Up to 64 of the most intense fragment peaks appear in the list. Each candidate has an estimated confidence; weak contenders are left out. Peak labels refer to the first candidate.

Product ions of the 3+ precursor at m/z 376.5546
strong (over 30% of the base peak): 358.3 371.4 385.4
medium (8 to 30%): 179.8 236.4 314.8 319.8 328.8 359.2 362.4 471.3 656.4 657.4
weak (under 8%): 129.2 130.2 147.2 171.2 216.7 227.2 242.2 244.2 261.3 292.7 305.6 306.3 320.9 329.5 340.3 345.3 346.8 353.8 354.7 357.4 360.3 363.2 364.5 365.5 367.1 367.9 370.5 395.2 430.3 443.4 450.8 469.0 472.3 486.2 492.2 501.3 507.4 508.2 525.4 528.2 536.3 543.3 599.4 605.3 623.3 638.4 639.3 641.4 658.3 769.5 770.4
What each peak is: 358.3: y3 +PNK; 471.3: y4 +L; 236.4: y4^2; 292.7: y5^2 +L; 641.4: y6 +G; 507.4: y9^2 +KDE; 357.4: b3 +LKD; 486.2: b4 +E; 543.3: b5 +G; 656.4: b6 +L; 328.8: b6^2; 769.5: b7 +L; 385.4: b7^2; 129.2: y1-H2O; 638.4: b6-H2O; 319.8: b6-H2O^2; 359.2: y3 iso1; 472.3: y4 iso1; 639.3: b6-H2O iso1; 657.4: b6 iso1
Hits: {"LKDEGLLPNK as its M+1 isotope": "90%", "MLILDANPLK": "5%"}
The fragments do not clearly separate these candidates.
PTMs: none
Calculated monoisotopic mass: 1125.6394 Da
Share of listed intensity explained: 64%
Bonds covered: 6 of 9

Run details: Sample from Mus musculus. Sample conditions: strain: C57BL/6; material: brain cortex. Proteolysis: trypsin. Acquisition details: instrument Orbitrap Fusion Lumos, fragmentation CID. Fragment masses are of low resolution, good to about 0.5 m/z.